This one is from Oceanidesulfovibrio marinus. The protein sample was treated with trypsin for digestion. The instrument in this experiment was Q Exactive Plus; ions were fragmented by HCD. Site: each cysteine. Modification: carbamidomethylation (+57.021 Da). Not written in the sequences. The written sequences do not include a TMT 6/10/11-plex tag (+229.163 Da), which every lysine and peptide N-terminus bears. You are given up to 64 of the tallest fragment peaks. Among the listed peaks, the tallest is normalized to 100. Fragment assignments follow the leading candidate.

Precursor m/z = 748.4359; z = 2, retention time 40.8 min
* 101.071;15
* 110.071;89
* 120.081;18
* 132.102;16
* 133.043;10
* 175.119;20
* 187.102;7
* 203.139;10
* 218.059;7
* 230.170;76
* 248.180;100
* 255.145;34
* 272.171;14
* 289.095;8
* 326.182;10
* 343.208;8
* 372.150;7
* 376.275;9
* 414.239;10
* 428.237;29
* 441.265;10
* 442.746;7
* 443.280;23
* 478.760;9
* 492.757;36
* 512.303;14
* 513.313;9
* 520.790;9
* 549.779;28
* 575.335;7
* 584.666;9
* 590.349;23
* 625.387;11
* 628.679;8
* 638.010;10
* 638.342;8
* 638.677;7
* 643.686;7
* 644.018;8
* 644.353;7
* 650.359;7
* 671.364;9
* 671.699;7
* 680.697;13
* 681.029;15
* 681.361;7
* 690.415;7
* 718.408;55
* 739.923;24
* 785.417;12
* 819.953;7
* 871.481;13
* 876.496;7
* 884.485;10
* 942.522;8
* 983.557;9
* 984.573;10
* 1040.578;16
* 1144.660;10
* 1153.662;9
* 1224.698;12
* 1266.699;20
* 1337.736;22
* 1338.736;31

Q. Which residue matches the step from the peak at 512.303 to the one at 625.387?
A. The step is 113.084; leucine or isoleucine (L/I) has residue mass 113.084 and matches it.

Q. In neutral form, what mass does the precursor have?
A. It is 1494.857 Da, since (m/z − 1.00728) × 2 gives that value.

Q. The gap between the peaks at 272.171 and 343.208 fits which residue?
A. The distance between the peaks is 71.037, which fits the residue mass of alanine (A), 71.037.

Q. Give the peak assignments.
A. 175.119 [y1 +R], 272.171 [y2 +P], 343.208 [y3 +A], 513.313 [y5 +GL], 871.481 [y8 +CVV], 984.573 [y9 +I], 441.265 [b2 +PN], 512.303 [b3 +A], 625.387 [b4 +I], 785.417 [b5 +C], 884.485 [b6 +V], 983.557 [b7 +V], 1040.578 [b8 +G], 1153.662 [b9 +L], 1224.698 [b10 +A], 255.145 [y2-NH3], 326.182 [y3-NH3], 739.923 [precursor-NH3++], 133.043 [C(cam) immonium], 230.170 [tag ion]

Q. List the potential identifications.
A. PNAICVVGLAPR
Assignment confidence: firm

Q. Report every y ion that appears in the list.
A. y1, y2, y3, y5, y8 and y9.

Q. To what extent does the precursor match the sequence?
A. The theoretical m/z is 748.4345, which gives an error of +1.9 ppm.

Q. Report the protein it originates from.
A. Fructose-1,6-bisphosphatase (glpX, A0A6P1ZMW9), residues 101 to 112.

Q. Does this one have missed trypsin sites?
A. No, none.